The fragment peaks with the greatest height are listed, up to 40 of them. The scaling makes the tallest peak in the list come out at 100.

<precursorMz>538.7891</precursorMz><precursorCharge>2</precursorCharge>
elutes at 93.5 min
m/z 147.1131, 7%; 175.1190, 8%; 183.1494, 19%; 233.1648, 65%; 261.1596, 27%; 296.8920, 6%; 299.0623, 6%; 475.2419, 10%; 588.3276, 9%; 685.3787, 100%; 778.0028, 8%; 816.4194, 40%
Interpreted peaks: 175.12 y1 +R, 475.24 y3 +WN, 588.33 y4 +L, 685.38 y5 +P, 816.42 y6 +M, 261.16 b2 +LF, 233.16 a2
Ranking:
1) LFMPLWNR 0.99
Modified residues: none
Elemental formula: C52H77N13O10S
Calculated mass: 1075.5637 Da
Intensity explained: 85%
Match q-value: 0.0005
Species: Cajanus cajan
Precursor neutral mass: 1075.564 Da
Order taken from the database: L1-F2, W6-N7

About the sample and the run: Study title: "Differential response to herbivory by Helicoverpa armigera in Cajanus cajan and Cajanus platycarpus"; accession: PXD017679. Material from Cajanus cajan was analysed. Experimental condition: material: leaf. Digestion of the proteins employed trypsin. Spectra from Q Exactive HF.